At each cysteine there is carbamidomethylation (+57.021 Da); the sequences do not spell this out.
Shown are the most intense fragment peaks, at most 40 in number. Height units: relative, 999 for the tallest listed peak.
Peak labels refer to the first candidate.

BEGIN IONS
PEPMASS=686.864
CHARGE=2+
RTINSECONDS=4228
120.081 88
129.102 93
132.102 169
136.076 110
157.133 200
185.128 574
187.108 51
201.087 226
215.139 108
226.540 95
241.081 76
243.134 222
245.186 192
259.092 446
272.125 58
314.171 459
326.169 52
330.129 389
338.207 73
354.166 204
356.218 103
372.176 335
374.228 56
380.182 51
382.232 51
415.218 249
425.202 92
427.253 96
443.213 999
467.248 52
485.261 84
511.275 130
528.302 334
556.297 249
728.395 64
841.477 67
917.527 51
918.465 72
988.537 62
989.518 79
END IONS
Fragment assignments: 728.395 is y6; 841.477 is y7 +I; 988.537 is y8 +F; 120.081 is Imm-F
Assignment: GAQQFILEDVPR
Conf.: likely
Other possibilities: none

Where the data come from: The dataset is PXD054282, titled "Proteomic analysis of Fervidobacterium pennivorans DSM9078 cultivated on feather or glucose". The sample was taken from Fervidobacterium pennivorans DSM 9078. The sample: strain: DSM 9078; genome: CP003260. Enzyme used for proteolysis: trypsin. Spectrometer: Orbitrap Exploris 480.